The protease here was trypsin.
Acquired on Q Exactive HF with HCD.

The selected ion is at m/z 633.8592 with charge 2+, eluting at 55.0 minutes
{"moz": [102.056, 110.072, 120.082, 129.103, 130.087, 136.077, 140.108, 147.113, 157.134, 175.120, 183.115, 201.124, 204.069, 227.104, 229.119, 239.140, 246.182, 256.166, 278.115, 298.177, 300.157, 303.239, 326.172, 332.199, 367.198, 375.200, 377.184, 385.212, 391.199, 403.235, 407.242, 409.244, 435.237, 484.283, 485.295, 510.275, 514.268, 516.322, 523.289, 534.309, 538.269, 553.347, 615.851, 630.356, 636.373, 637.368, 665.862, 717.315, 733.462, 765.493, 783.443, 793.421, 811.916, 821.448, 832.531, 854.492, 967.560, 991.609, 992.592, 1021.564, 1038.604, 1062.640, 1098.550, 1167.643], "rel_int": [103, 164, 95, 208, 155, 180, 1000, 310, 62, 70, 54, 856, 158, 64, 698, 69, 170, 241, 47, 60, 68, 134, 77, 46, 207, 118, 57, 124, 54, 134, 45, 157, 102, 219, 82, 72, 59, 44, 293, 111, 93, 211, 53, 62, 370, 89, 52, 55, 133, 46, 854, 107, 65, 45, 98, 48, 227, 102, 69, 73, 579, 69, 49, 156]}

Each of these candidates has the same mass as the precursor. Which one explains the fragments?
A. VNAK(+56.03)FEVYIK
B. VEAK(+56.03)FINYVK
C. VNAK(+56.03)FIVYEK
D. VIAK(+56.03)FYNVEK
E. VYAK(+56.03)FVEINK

B: VEAK(+56.03)FINYVK. Matched b and y ions by option: 2 for A, 12 for B, 2 for C, 2 for D and 2 for E.

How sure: highly likely, 90%
Annotated peaks: 102.06 immonium E | 120.08 immonium F | 129.10 y1-H2O | 130.09 y1-NH3 | 136.08 immonium Y | 147.11 y1 | 201.12 a2 | 229.12 b2 | 246.18 y2 | 256.17 internal AK(+56.03) | 278.12 internal NY | 300.16 b3 | 332.20 internal K(+56.03)F | 367.20 internal EAK(+56.03)-H2O | 377.18 internal NYV | 385.21 internal EAK(+56.03) | 391.20 internal INY | 403.24 internal AK(+56.03)F | 409.24 y3 | 484.28 b4 | 516.32 internal AK(+56.03)FI | 523.29 y4 | 538.27 internal FINY | 636.37 y5 | 783.44 y6 | 967.56 y7 | 1021.56 y8-NH3 | 1038.60 y8 | 1167.64 y9